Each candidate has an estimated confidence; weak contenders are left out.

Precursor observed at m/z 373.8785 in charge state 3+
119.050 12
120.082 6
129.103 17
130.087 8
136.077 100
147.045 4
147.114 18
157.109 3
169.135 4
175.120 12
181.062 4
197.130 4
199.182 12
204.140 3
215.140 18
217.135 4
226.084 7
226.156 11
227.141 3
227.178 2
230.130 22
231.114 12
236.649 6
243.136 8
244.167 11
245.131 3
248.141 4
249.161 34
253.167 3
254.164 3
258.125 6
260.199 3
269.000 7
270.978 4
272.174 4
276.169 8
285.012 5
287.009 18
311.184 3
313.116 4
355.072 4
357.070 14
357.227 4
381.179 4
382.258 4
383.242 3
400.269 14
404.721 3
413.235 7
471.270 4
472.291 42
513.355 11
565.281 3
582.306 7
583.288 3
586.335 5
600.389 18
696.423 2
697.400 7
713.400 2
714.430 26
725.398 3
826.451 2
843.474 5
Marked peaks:
| m/z | ion |
|---|---|
| 136.077 | Y immonium |
| 249.161 | a2 |
| 714.430 | y6 |
| 147.114 | y1 |
| 600.389 | y5 |
| 215.140 | int. LE-CO |
| 129.103 | y1-H2O |
| 400.269 | y3 |
| 513.355 | y4 |
| 226.156 | y2-H2O |
| 244.167 | y2 |
| 130.087 | y1-NH3 |
| 243.136 | int. LE |
| 697.400 | y6-NH3 |
| 413.235 | y7-H2O++ |
| 843.474 | y7 |
| 357.227 | int. SLR |
| 471.270 | int. NSLR |
| 382.258 | y3-H2O |
| 383.242 | y3-NH3 |
| 254.164 | int. RP |
| 227.141 | y2-NH3 |
| 696.423 | y6-H2O |
| 826.451 | y7-NH3 |
Assignment: YLENSLRPK
Certainty: very high
Modified residues: none; Precursor mass error: +4.7 ppm; Order not fixed by the main ion series: Y1-L2

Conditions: The sample is from Homo sapiens. Fragment ions were generated by HCD.